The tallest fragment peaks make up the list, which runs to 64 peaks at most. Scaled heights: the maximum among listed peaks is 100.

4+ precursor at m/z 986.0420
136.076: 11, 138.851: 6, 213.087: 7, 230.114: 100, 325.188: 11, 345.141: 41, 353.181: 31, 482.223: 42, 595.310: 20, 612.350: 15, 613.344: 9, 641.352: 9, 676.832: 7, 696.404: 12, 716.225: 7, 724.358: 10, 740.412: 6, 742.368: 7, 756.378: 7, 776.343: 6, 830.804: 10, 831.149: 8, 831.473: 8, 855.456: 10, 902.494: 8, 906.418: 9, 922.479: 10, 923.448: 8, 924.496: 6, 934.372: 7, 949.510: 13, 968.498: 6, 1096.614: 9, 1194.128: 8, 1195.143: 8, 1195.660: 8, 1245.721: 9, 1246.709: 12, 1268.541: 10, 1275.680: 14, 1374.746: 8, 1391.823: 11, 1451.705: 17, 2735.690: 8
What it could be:
1. (ac)-M(ox)RVVFMGTPDFAVPALKALVGAGYPVVGVVTQPDRPK (35%)
2. (ac)-MRVVFM(ox)GTPDFAVPALKALVGAGYPVVGVVTQPDRPK (20%)
3. none of these (45%)
The peaks do not settle the modification site.
Measured neutral mass: 3940.139 Da
Assignments (first sequence): 482.223: b8-NH3^2, 595.310: y5-NH3, 612.350: y5, 1275.680: b24^2, 696.404: y13^2, 136.076: imm. Y, 1391.823: y13, 1096.614: y10, 1194.128: b23^2, 1195.660: y11, 740.412: y6

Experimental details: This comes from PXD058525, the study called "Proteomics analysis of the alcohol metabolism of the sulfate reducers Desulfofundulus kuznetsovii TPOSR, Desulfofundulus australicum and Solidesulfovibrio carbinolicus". Recorded for this sample: organism: Desulfofundulus kuznetsovii; strain: TPOSR; material: cells; genotype: wild type; treatment: electron donor: butanol; dose: 5 mM; medium: sulfate basal medium with cobalt and vitamin B12; time: mid-exponential phase; setting: 55 °C. The peptides come from proteins digested with trypsin. The spectra come from Orbitrap Exploris 480, and fragmentation was by HCD.